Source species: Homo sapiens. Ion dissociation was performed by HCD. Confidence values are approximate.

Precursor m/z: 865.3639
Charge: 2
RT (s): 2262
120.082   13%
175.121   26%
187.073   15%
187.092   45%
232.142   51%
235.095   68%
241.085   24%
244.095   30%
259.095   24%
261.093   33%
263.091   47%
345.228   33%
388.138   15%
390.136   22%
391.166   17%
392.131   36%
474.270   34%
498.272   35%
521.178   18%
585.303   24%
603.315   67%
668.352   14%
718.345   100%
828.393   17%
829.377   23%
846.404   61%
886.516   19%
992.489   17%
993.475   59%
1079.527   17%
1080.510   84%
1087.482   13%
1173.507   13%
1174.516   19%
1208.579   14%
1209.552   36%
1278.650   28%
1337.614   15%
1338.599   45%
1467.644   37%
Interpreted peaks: 175.121 is y1; 232.142 is y2; 345.228 is y3; 474.270 is y4; 603.315 is y5; 718.345 is y6; 846.404 is y7; 993.475 is y8; 1080.510 is y9; 1209.552 is y10; 1338.599 is y11; 1467.644 is y12; 263.091 is b2; 392.131 is b3; 521.178 is b4; 585.303 is y5-H2O; 828.393 is y7-H2O; 829.377 is y7-NH3; 235.095 is a2; 241.085 is int(EE-H2O); 244.095 is int(QN[Deamidated]); 259.095 is int(EE); 261.093 is int(ME); 388.138 is int(EEE); 390.136 is int(MEE); 391.166 is int(FQN[Deamidated]); 120.082 is F immonium
Rank 1: MMEEESFQN[Deamidated]EEIGR [confident]
Mods: deamidation on N9; Chemical formula: C70H108N18O29S2; Precursor error: +9.3 ppm; Intensity explained: 80%; Bonds covered: 12 of 13; Precursor neutral mass: 1728.713 Da; Stretches of unproven order: none